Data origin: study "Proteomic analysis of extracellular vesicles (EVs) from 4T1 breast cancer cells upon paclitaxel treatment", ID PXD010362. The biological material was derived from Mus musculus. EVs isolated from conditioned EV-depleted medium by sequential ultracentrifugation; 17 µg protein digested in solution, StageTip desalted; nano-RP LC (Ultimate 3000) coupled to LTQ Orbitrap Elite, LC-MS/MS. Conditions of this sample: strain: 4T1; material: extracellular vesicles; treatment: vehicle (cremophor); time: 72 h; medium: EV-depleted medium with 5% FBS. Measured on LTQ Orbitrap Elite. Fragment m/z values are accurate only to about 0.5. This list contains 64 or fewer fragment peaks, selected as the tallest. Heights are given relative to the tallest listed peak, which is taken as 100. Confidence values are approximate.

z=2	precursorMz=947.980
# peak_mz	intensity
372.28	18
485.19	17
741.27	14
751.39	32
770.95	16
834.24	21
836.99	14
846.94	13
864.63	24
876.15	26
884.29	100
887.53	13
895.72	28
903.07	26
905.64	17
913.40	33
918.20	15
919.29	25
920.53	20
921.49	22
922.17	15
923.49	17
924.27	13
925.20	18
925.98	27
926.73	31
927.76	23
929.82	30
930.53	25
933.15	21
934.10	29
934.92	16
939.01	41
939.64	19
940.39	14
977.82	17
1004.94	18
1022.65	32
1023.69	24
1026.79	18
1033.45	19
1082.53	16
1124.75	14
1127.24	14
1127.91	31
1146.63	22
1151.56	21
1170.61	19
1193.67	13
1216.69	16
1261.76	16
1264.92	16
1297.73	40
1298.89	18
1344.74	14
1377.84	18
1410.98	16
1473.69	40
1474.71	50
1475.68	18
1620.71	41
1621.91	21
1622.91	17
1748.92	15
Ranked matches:
* AWNLIC[+57.0215]DVSREEFKK (0.99)
Theoretical neutral mass: 1893.9407 Da
Intensity explained: 24%
Precursor neutral mass: 1893.945 Da
Order not shown by the fragments: A1-N3, C6-D7, S9-E11
Labelled peaks: [(372.28, "b3"), (485.19, "b4"), (741.27, "b6-NH3"), (923.49, "y7"), (939.01, "precursor-H2O 2+"), (1022.65, "y8"), (1023.69, "y8 13C"), (1297.73, "y10"), (1298.89, "y10 13C"), (1344.74, "b11"), (1410.98, "y11"), (1473.69, "b12"), (1620.71, "b13"), (1748.92, "b14")]